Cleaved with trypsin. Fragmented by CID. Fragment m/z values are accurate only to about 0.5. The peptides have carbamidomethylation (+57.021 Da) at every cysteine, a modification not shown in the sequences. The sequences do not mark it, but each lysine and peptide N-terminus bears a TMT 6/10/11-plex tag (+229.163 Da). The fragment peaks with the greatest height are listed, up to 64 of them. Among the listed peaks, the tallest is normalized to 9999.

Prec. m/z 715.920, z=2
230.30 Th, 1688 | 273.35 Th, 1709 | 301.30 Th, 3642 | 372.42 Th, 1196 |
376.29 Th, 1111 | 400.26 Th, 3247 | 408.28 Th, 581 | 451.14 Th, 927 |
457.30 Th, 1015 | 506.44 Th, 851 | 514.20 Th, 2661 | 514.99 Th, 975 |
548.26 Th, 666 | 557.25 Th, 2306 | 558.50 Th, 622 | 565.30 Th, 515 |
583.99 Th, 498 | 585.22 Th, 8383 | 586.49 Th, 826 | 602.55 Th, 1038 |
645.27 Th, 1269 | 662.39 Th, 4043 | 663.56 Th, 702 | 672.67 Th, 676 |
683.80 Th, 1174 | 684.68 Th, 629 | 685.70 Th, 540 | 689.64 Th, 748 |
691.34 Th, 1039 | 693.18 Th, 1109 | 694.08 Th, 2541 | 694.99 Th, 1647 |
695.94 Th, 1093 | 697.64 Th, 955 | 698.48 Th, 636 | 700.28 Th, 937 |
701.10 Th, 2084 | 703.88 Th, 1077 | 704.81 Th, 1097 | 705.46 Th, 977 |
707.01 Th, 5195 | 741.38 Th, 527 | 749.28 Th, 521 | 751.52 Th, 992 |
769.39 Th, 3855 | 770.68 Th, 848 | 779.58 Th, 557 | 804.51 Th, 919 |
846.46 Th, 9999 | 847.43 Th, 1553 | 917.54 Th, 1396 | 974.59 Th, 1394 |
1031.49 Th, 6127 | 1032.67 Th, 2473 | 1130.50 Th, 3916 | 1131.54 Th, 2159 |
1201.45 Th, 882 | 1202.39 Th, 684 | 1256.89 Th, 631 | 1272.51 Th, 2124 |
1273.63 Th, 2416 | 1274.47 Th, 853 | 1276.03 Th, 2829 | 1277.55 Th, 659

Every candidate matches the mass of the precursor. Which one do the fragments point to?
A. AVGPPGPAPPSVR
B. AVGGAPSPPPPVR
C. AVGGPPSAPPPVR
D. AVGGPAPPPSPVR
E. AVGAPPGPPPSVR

Option B: AVGGAPSPPPPVR. b and y ions matched to peaks: 7 for A, 15 for B, 10 for C, 11 for D and 8 for E.

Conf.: near certain
Assignments:
565.30  y5
662.39  y6 +P
749.28  y7 +S
846.46  y8 +P
917.54  y9 +A
974.59  y10 +G
1031.49  y11 +G
1130.50  y12 +V
301.30  b1 +A
400.26  b2 +V
457.30  b3 +G
514.20  b4 +G
585.22  b5 +A
769.39  b7 +PS
1256.89  b12
548.26  y5-NH3
741.38  a7
707.01  p-H2O 2+
663.56  y6 iso1
847.43  y8 iso1
1032.67  y11 iso1
1131.54  y12 iso1